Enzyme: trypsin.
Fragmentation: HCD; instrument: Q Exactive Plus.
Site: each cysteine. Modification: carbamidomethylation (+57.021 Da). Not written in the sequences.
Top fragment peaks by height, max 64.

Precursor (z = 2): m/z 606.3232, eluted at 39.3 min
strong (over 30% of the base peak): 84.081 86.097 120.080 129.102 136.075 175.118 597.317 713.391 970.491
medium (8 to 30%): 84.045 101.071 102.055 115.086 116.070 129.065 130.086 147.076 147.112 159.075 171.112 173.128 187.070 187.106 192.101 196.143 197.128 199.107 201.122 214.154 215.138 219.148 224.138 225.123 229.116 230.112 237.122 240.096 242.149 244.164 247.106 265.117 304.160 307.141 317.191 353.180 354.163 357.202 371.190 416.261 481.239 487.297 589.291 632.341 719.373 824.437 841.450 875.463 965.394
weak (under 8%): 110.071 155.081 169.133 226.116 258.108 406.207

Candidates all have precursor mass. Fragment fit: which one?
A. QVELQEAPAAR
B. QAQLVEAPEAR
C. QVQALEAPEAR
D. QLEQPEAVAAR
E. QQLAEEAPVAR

Selected: D, QLEQPEAVAAR. The matched b and y ions number 2 for A, 1 for B, 1 for C, 10 for D and 1 for E.

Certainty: 99%
Ion assignments: 175.118: y1, 317.191: y3, 416.261: y4, 487.297: y5, 713.391: y7, 357.202: y7 2+, 841.450: y8, 970.491: y9, 242.149: b2, 371.190: b3, 224.138: b2-H2O, 225.123: b2-NH3, 353.180: b3-H2O, 354.163: b3-NH3, 481.239: b4-H2O, 101.071: a1, 214.154: a2, 597.317: precursor-H2O 2+, 171.112: internal AV, 226.116: internal QP, 230.112: internal EQ-CO, 240.096: internal EQ-H2O, 258.108: internal EQ, 84.045: immonium E-H2O, 86.097: immonium L/I, 102.055: immonium E